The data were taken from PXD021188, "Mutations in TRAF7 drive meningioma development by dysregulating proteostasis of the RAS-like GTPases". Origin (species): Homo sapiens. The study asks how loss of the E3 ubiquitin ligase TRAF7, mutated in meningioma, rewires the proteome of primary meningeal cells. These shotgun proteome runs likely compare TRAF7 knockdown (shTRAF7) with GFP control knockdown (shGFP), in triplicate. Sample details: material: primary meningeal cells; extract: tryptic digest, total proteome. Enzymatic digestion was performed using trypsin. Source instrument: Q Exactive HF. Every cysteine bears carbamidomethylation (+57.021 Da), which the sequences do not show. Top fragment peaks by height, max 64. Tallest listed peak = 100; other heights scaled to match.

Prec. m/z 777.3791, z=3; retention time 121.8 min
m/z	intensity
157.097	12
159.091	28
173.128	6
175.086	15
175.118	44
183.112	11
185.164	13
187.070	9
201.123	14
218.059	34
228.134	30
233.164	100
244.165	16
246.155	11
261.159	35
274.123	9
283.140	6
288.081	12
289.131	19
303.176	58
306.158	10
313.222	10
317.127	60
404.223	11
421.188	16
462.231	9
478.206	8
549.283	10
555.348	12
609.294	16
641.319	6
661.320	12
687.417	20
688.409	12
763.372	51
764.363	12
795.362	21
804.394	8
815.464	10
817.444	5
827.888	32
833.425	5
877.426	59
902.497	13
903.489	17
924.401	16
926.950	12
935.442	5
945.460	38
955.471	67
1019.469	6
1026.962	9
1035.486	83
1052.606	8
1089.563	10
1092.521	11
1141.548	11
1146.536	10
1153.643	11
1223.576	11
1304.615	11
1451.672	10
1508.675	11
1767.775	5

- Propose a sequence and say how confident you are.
  * FLCGVVEGFYGRPWVMEQR (prob. 0.99)

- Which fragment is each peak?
  157.097 = int GV; 159.091 = imm(W); 175.118 = y1; 187.070 = int EG; 218.059 = int CG; 233.164 = a2; 261.159 = b2; 274.123 = int LC; 303.176 = y2; 317.127 = int CGV; 421.188 = b3; 478.206 = b4; 661.320 = y10(2+); 763.372 = y12(2+); 827.888 = y13(2+); 877.426 = y14(2+); 926.950 = y15(2+); 945.460 = y7; 955.471 = y16(2+); 1026.962 = y17-NH3(2+); 1035.486 = y17(2+); 1141.548 = y9-NH3; 1304.615 = y10-NH3; 1451.672 = y11-NH3